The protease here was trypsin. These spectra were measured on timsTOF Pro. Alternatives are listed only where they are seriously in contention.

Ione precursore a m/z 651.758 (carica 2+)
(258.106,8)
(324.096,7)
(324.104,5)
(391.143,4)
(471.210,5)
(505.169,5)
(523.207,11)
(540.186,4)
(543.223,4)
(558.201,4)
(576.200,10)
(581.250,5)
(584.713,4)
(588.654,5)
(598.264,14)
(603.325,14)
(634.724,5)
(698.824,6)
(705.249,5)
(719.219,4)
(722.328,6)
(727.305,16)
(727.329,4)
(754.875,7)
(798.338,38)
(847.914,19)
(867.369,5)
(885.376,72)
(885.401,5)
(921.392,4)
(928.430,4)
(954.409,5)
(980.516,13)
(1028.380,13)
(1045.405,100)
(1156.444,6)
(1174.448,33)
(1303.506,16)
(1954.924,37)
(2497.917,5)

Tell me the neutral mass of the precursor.
Using (m/z − 1.00728) × 2, the mass is 1301.501 Da.

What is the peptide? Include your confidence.
[Carbamidomethyl]-AEC[Carbamidomethyl]SAEQC[Carbamidomethyl]YK
Conf.: 0.85
Could also be: something else [0.15]

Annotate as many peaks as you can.
| m/z | ion |
|---|---|
| 598.264 | y4 |
| 727.305 | y5 |
| 798.338 | y6 |
| 885.376 | y7 |
| 1045.405 | y8 |
| 523.207 | y8++ |
| 1174.448 | y9 |
| 258.106 | b2 |
| 505.169 | b4 |
| 705.249 | b6 |
| 867.369 | y7-H2O |
| 1028.380 | y8-NH3 |
| 1156.444 | y9-H2O |
| 558.201 | b5-H2O |

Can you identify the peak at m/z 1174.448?
That peak, m/z 1174.448, is y9: the last 9 residues (ECSAEQCYK), charge 1+.